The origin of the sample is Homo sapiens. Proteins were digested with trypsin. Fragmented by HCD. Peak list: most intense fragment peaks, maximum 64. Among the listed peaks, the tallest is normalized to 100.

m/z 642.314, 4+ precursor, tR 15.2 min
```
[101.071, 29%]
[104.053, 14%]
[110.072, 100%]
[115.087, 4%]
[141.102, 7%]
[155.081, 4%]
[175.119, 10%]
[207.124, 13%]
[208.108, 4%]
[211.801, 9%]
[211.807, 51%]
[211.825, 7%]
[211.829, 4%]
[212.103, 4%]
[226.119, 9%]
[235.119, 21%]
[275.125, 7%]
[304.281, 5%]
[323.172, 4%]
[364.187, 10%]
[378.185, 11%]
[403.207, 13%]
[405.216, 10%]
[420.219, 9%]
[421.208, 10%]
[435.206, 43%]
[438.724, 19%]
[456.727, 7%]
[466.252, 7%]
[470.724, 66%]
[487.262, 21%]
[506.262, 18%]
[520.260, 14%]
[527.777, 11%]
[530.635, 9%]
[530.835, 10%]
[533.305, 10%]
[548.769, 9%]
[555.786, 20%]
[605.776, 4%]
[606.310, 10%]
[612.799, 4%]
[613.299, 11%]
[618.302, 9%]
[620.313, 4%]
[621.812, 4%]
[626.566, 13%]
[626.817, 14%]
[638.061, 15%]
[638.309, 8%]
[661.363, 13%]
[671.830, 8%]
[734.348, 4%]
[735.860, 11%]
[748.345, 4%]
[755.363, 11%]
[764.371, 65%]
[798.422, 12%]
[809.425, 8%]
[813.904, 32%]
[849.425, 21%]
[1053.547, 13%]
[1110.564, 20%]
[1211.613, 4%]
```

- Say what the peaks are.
    175.119 y1 +R
  420.219 y4 +SSA
  533.305 y5 +L
  661.363 y6 +Q
  798.422 y7 +H
  1053.547 y10 +PGT
  1110.564 y11 +G
  555.786 y11^2
  1211.613 y12 +T
  606.310 y12^2
  671.830 y13^2 +M
  735.860 y15^2 +GA
  764.371 y16^2 +G
  813.904 y17^2 +V
  849.425 y18^2 +A
  618.302 b5
  755.363 b6 +H
  378.185 b6^2
  435.206 b7^2 +N
  470.724 b8^2 +A
  520.260 b9^2 +V
  548.769 b10^2 +G
  612.799 b12^2 +GA
  748.345 b15-18^2
  638.061 prec-17^4
  155.081 internal GP
  212.103 internal GPG
  101.071 immonium Q
  104.053 immonium M
  110.072 immonium H
  638.309 prec-17^4 iso1

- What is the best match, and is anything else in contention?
  * RNISM[Oxidation]HNAVGGAMTGPGTHQLSSAR: confident

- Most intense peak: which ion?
  It is immonium H at m/z 110.072: the immonium ion of histidine.

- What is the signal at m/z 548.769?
  That's b10^2 at m/z 548.769, in other words the first 10 residues (RNISMHNAVG), charge 2+.

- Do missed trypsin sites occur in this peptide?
  1; cleavage was missed after R1.

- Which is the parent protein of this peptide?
  Cyclic AMP-responsive element-binding protein 5 (CREB5, Q02930), residues 97 to 121.